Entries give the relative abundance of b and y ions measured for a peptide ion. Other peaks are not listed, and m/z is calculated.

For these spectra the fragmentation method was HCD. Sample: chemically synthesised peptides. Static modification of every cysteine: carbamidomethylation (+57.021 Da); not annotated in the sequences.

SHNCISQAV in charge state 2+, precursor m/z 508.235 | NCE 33
* {118.086, 67} = y1
* {189.123, 68} = y2
* {225.098, 47} = b2
* {250.090, 2} = b4²⁺
* {306.632, 13} = b5²⁺
* {317.182, 3} = y3
* {339.141, 28} = b3
* {350.148, 21} = b6²⁺
* {414.177, 6} = b7²⁺
* {449.695, 11} = b8²⁺
* {499.172, 100} = b4
* {612.256, 73} = b5
* {699.288, 29} = b6
* {827.346, 43} = b7
* {898.384, 23} = b8

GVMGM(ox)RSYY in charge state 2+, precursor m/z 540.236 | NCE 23
* {157.097, 24} = b2
* {182.081, 33} = y1
* {288.138, 7} = b3
* {345.145, 10} = y2
* {368.160, 2} = y5²⁺
* {432.177, 1} = y3
* {449.699, 13} = b8²⁺
* {462.191, 100} = y7²⁺
* {492.194, 2} = b5
* {511.725, 3} = y8²⁺
* {588.278, 6} = y4
* {648.296, 2} = b6
* {735.313, 20} = y5
* {792.334, 73} = y6
* {898.391, 40} = b8
* {923.375, 81} = y7

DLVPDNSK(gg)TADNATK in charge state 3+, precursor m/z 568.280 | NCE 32
* {147.113, 7} = y1
* {229.118, 81} = b2
* {248.160, 13} = y2
* {319.198, 5} = y3
* {328.187, 7} = b3
* {433.241, 12} = y4
* {481.749, 1} = y8²⁺
* {525.265, 3} = y9²⁺
* {548.267, 9} = y5
* {582.286, 5} = y10²⁺
* {619.305, 13} = y6
* {639.800, 6} = y11²⁺
* {688.326, 100} = y12²⁺
* {720.352, 32} = y7
* {737.860, 16} = y13²⁺
* {962.490, 7} = y8
* {1049.522, 7} = y9
* {1163.565, 6} = y10
* {1278.592, 6} = y11

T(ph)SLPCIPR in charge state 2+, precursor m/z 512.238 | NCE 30
* {269.053, 1} = b2
* {272.172, 4} = y2
* {321.673, 41} = y5²⁺
* {378.215, 4} = y6²⁺
* {382.137, 3} = b3
* {385.256, 2} = y3
* {545.286, 4} = y4
* {642.339, 100} = y5
* {755.423, 3} = y6
* {842.455, 7} = y7

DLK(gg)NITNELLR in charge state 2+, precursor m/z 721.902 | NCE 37
* {175.119, 17} = y1
* {229.118, 3} = b2
* {288.203, 7} = y2
* {401.287, 12} = y3
* {471.256, 27} = b3
* {530.330, 5} = y4
* {607.846, 4} = y9²⁺
* {644.373, 16} = y5
* {745.420, 67} = y6
* {858.504, 47} = y7
* {972.547, 100} = y8
* {1214.685, 14} = y9

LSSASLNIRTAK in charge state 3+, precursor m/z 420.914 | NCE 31
* {147.113, 29} = y1
* {201.123, 32} = b2
* {218.150, 7} = y2
* {319.198, 6} = y3
* {351.716, 7} = y6²⁺
* {359.193, 2} = b4
* {408.259, 18} = y7²⁺
* {446.225, 2} = b5
* {451.775, 56} = y8²⁺
* {475.299, 25} = y4
* {487.293, 37} = y9²⁺
* {522.296, 7} = b10²⁺
* {530.809, 46} = y10²⁺
* {557.814, 2} = b11²⁺
* {559.309, 3} = b6
* {574.325, 71} = y11²⁺
* {588.383, 27} = y5
* {702.426, 100} = y6
* {815.510, 40} = y7
* {902.542, 62} = y8
* {973.579, 16} = y9
* {1060.611, 2} = y10

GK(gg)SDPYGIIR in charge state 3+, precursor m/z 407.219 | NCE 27
* {175.119, 7} = y1
* {201.147, 1} = y3²⁺
* {251.616, 2} = b4²⁺
* {288.203, 15} = y2
* {300.167, 3} = b2
* {359.716, 10} = y6²⁺
* {387.199, 2} = b3
* {401.287, 9} = y3
* {458.309, 100} = y4
* {502.226, 15} = b4
* {599.278, 22} = b5
* {621.372, 18} = y5
* {718.425, 11} = y6
* {762.342, 2} = b6
* {819.363, 4} = b7

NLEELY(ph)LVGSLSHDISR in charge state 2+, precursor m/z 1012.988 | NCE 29
* {175.119, 4} = y1
* {228.134, 17} = b2
* {262.151, 6} = y2
* {357.177, 9} = b3
* {375.235, 6} = y3
* {486.219, 10} = b4
* {490.262, 7} = y4
* {599.304, 9} = b5
* {713.840, 7} = y12²⁺
* {714.353, 18} = y6
* {770.382, 10} = y13²⁺
* {834.903, 8} = y14²⁺
* {842.333, 19} = b6
* {899.425, 9} = y15²⁺
* {914.469, 27} = y8
* {955.417, 19} = b7
* {971.490, 100} = y9
* {1070.559, 43} = y10
* {1183.643, 46} = y11
* {1426.673, 27} = y12

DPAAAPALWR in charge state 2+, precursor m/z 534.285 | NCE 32
* {175.119, 6} = y1
* {213.087, 25} = b2
* {284.124, 52} = b3
* {321.690, 9} = y5²⁺
* {355.161, 37} = b4
* {361.198, 2} = y2
* {426.198, 19} = b5
* {474.282, 2} = y3
* {476.772, 4} = y9²⁺
* {545.319, 4} = y4
* {642.372, 100} = y5
* {713.409, 54} = y6
* {784.446, 51} = y7
* {855.484, 29} = y8

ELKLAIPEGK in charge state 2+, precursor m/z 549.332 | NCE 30
* {147.113, 7} = y1
* {204.134, 38} = y2
* {243.134, 4} = b2
* {333.177, 4} = y3
* {371.229, 4} = b3
* {428.269, 39} = y8²⁺
* {430.230, 100} = y4
* {484.313, 11} = b4
* {484.811, 11} = y9²⁺
* {543.314, 18} = y5
* {555.350, 7} = b5
* {614.351, 37} = y6
* {668.434, 8} = b6
* {727.435, 38} = y7
* {855.530, 12} = y8
* {894.529, 3} = b8
* {951.551, 1} = b9

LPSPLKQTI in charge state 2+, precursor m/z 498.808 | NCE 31
* {132.102, 18} = y1
* {211.144, 35} = b2
* {233.150, 21} = y2
* {298.176, 24} = b3
* {350.224, 51} = y6²⁺
* {361.208, 6} = y3
* {393.740, 7} = y7²⁺
* {395.229, 8} = b4
* {433.261, 14} = b8²⁺
* {442.266, 80} = y8²⁺
* {489.303, 25} = y4
* {508.313, 6} = b5
* {602.387, 10} = y5
* {636.408, 6} = b6
* {699.440, 100} = y6
* {764.466, 4} = b7
* {786.472, 59} = y7
* {865.514, 8} = b8
* {883.525, 22} = y8

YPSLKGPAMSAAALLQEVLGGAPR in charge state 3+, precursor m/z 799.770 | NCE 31
* {175.119, 17} = y1
* {261.123, 7} = b2
* {272.172, 51} = y2
* {343.209, 12} = y3
* {348.155, 6} = b3
* {400.230, 26} = y4
* {457.252, 100} = y5
* {473.247, 4} = b9²⁺
* {516.763, 3} = b10²⁺
* {552.281, 15} = b11²⁺
* {570.336, 59} = y6
* {587.800, 38} = b12²⁺
* {589.334, 9} = b5
* {623.318, 38} = b13²⁺
* {646.356, 4} = b6
* {669.404, 49} = y7
* {679.860, 16} = b14²⁺
* {736.403, 6} = b15²⁺
* {798.447, 57} = y8
* {814.446, 7} = b8
* {864.953, 12} = b17²⁺
* {926.505, 78} = y9
* {945.486, 7} = b9
* {1032.518, 6} = b10
* {1039.589, 56} = y10
* {1063.569, 3} = b22²⁺
* {1103.555, 5} = b11
* {1117.620, 5} = y23²⁺
* {1152.674, 17} = y11
* {1174.593, 8} = b12
* {1223.711, 9} = y12
* {1245.630, 19} = b13
* {1358.714, 12} = b14
* {1471.798, 7} = b15

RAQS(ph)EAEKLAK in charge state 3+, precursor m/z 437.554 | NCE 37
* {147.113, 90} = y1
* {178.606, 2} = b3²⁺
* {218.150, 83} = y2
* {228.146, 100} = b2
* {230.168, 5} = y4²⁺
* {330.208, 16} = y6²⁺
* {331.234, 83} = y3
* {356.204, 60} = b3
* {459.329, 51} = y4
* {542.258, 2} = y9²⁺
* {588.372, 43} = y5
* {652.245, 3} = b5
* {659.409, 42} = y6
* {852.325, 4} = b7

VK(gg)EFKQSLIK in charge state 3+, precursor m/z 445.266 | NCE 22
* {147.113, 36} = y1
* {260.197, 9} = y2
* {294.689, 5} = y5²⁺
* {342.214, 10} = b2
* {358.737, 6} = y6²⁺
* {373.281, 4} = y3
* {373.713, 11} = b5²⁺
* {432.271, 100} = y7²⁺
* {437.743, 8} = b6²⁺
* {460.313, 27} = y4
* {471.256, 34} = b3
* {481.259, 10} = b7²⁺
* {496.792, 35} = y8²⁺
* {537.801, 31} = b8²⁺
* {588.372, 43} = y5
* {594.343, 19} = b9²⁺
* {617.861, 84} = y9²⁺
* {716.466, 5} = y6
* {746.420, 10} = b5
* {863.535, 3} = y7
* {961.510, 2} = b7
* {992.578, 5} = y8
* {1074.594, 8} = b8